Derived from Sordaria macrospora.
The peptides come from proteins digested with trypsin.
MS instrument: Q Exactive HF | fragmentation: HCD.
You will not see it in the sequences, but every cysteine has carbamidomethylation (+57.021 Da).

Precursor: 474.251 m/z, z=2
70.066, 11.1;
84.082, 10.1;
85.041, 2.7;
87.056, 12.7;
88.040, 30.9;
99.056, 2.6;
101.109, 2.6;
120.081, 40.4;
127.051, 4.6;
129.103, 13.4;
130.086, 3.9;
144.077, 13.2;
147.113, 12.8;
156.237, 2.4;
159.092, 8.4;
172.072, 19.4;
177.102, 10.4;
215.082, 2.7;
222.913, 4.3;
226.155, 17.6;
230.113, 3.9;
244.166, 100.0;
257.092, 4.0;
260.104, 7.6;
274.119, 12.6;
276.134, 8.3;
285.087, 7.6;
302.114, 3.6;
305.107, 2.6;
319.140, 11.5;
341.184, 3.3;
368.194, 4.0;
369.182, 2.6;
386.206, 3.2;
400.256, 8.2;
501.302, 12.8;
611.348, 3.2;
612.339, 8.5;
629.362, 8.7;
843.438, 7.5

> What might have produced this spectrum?
NGFQTGVPK (very high)

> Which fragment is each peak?
244.166 -> y2, 120.081 -> imm(F), 172.072 -> b2, 226.155 -> y2-H2O, 129.103 -> y1-H2O, 144.077 -> a2, 147.113 -> y1, 501.302 -> y5, 87.056 -> a1, 319.140 -> b3, 70.066 -> imm(P), 84.082 -> imm(K-NH3), 629.362 -> y6, 612.339 -> y6-NH3, 276.134 -> int FQ, 400.256 -> y4, 230.113 -> int QT, 130.086 -> y1-NH3, 302.114 -> b3-NH3, 386.206 -> int QTGV, 611.348 -> y6-H2O, 101.109 -> imm(K)

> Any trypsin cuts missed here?
Count: 0.

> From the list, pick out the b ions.
b2 and b3.

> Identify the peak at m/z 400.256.
m/z 400.256 is labelled y4, which refers to the last 4 residues (GVPK), charge 1+.

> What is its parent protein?
Ribosomal protein L37 (SMACR_05410, A0A8S8ZMG4), residues 76 to 84.